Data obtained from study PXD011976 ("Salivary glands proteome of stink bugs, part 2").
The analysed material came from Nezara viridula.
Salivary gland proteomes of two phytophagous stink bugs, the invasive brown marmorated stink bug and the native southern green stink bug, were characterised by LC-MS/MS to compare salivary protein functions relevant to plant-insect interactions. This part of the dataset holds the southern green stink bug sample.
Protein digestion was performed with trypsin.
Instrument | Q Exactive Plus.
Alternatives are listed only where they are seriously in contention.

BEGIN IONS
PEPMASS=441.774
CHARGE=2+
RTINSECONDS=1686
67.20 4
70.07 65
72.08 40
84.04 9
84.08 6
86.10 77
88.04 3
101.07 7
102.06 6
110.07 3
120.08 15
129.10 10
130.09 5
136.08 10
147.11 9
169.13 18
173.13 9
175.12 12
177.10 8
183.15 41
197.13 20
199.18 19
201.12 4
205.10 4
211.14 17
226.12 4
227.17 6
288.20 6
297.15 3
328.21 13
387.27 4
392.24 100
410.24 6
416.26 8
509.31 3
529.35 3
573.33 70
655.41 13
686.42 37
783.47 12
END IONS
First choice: VPIGELVR
Assignment confidence: 0.99
Monoisotopic mass: 881.5335 Da | Intensity explained: 74% | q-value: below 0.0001 | Species: Nezara viridula | Order not fixed by the main ion series: G4-E5, L6-V7
Fragment ions: 175.12 y1+ | 387.27 y3+ | 573.33 y5+ | 686.42 y6+ | 783.47 y7+ | 392.24 y7++ | 197.13 b2+ | 169.13 a2+ | 183.15 int PI-CO | 211.14 int PI | 70.07 Imm-P | 72.08 Imm-V | 84.04 Imm-E-H2O | 86.10 Imm-L/I | 102.06 Imm-E